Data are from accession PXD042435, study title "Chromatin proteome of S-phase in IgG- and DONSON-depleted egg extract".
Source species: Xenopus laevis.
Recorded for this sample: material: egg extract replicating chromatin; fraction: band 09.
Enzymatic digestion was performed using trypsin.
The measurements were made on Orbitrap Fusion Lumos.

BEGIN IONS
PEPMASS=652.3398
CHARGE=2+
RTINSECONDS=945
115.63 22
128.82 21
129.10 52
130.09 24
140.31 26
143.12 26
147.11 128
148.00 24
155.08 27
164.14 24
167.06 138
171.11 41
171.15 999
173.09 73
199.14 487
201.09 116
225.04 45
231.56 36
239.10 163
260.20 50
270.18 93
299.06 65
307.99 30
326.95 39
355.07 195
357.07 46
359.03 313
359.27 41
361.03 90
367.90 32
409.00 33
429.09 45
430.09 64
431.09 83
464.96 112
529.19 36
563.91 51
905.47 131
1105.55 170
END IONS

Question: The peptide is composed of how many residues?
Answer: The peptide has 12 residues.

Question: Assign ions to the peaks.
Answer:
y1-H2O	129.10
y1-NH3	130.09
VA-CO internal	143.12
y1	147.11
VA internal	171.11
a2	171.15
AE-CO internal	173.09
b2	199.14
AE internal	201.09
y2	260.20
b3	270.18
y3	359.27
y8	905.47
y10	1105.55

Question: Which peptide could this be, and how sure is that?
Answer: VVAESNDTEVLK (99%)

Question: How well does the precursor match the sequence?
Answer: The calculated m/z equals 652.3406; accordingly, the error equals -1.3 ppm.

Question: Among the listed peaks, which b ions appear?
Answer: b2 and b3.

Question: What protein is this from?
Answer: Keratin, type I cytoskeletal 18-B (krt18-b, Q7SY65), residues 420 to 431; the same sequence is also encoded elsewhere (other genes: 2).